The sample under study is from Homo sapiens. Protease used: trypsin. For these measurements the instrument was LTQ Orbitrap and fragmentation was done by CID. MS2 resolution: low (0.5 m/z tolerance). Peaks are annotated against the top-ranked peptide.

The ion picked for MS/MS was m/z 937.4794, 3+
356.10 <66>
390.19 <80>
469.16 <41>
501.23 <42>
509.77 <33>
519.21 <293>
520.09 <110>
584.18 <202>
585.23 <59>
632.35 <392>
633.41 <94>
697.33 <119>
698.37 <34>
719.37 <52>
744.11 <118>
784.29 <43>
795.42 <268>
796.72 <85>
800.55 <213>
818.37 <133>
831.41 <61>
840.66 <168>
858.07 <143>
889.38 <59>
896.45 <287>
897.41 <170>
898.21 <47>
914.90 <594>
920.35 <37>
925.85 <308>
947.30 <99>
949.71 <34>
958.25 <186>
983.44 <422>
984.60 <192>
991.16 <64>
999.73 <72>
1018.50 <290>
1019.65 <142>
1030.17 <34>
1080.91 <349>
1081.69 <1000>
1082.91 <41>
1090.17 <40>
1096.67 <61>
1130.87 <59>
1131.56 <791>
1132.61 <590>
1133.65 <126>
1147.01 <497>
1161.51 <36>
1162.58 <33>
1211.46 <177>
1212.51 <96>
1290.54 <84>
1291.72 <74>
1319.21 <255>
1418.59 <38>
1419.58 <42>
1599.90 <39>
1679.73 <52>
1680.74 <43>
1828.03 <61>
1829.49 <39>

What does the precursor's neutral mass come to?
By the relation M = (m/z − 1.00728) × 3, M is 2809.416 Da.

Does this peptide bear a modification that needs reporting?
Modified: yes (a TMT 6/10/11-plex tag on the N-terminus).

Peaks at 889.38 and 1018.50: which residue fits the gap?
Taking the difference yields 129.12, in agreement with glutamate (E), residue mass 129.04.

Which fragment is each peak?
390.19 [y3] | 501.23 [y4-H2O] | 509.77 [b7++] | 519.21 [y4] | 520.09 [y4 isotope] | 632.35 [y5] | 633.41 [y5 isotope] | 719.37 [b4] | 744.11 [b11++] | 795.42 [y6] | 800.55 [b12++] | 818.37 [b5] | 831.41 [y14-H2O++] | 840.66 [y14++] | 858.07 [b13++] | 889.38 [b6] | 896.45 [y7] | 897.41 [y7 isotope] | 914.90 [b14++] | 958.25 [b15++] | 983.44 [y8] | 984.60 [y8 isotope] | 999.73 [b16-H2O++] | 1018.50 [b7] | 1019.65 [b7 isotope] | 1080.91 [b17-H2O++] | 1090.17 [b17++] | 1096.67 [y9] | 1131.56 [b8] | 1132.61 [b8 isotope] | 1147.01 [b18++] | 1211.46 [y10] | 1212.51 [y10 isotope] | 1599.90 [b12] | 1679.73 [y14] | 1680.74 [y14 isotope] | 1828.03 [b14]

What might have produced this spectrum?
1. (tmt)-FEVNVAELPEEIDISTYIEQSR - confident